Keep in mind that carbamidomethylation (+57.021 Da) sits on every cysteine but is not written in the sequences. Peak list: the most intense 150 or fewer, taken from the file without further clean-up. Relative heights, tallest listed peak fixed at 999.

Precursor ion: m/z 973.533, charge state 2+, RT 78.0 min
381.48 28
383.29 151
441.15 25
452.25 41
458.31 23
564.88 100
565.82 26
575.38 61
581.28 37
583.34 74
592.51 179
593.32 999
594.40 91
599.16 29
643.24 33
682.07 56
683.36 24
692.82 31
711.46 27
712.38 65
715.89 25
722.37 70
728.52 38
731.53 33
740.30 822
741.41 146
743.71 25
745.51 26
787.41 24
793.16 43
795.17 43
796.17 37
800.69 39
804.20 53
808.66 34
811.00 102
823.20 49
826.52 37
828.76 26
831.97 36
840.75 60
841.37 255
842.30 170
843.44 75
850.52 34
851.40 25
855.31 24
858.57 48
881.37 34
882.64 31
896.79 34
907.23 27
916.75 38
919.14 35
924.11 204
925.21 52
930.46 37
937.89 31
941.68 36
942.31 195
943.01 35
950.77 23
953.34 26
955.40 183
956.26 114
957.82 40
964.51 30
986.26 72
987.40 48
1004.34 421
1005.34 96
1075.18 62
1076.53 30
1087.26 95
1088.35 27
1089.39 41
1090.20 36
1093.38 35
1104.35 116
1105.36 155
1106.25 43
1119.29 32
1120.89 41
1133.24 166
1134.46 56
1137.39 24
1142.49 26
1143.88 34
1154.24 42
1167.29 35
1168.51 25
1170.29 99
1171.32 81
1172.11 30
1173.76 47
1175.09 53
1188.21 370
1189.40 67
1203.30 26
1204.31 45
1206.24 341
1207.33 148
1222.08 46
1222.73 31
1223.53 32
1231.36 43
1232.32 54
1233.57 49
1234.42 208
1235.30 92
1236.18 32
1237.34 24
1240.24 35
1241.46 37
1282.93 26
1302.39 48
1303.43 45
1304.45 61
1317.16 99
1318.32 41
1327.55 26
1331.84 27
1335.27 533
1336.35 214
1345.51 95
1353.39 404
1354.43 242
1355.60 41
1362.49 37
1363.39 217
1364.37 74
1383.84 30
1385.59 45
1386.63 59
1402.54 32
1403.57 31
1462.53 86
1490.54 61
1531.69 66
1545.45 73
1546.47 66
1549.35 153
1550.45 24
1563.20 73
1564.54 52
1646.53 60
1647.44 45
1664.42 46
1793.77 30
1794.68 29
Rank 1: VLALSVETEYTFPLTEK[+6.0201] 0.99
Modified residues: a heavy SILAC label on K17 | Molecular formula: C84[13C]6H142N18O29 | Calculated monoisotopic mass: 1945.0391 Da | Intensity explained: 50% | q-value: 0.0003 | Source protein: Large ribosomal subunit protein uL10 (Rplp0, P14869) | Taxon: Mus musculus
Fragment matches:
y3: 383.29
b6: 583.34
y5: 593.32
y5 M+1: 594.40
b7: 712.38
y6: 740.30
y6 M+1: 741.41
y7: 841.37
y7 M+1: 842.30
y16^2 or b9-18: 924.11
b9: 942.31
y8: 1004.34
y8 M+1: 1005.34
b10-18: 1087.26
b10-18 M+1: 1088.35
b10: 1105.36
b10 M+1: 1106.25
y9: 1133.24
b11: 1206.24
b11 M+1: 1207.33
y10: 1234.42
y10 M+1: 1235.30
y11-18: 1345.51
b12: 1353.39
b12 M+1: 1354.43
y11: 1363.39
y11 M+1: 1364.37
y12: 1462.53
y13: 1549.35
y13 M+1: 1550.45
b16: 1793.77
b16 M+1: 1794.68

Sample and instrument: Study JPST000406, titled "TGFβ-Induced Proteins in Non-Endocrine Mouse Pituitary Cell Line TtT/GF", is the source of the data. Organism of origin: Mus musculus. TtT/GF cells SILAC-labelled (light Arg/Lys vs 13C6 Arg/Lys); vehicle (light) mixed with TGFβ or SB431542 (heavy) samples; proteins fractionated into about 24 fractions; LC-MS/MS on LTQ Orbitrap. enzyme=trypsin. Tandem mass spectra were obtained on LTQ Orbitrap. Fragment m/z values are accurate only to about 0.5.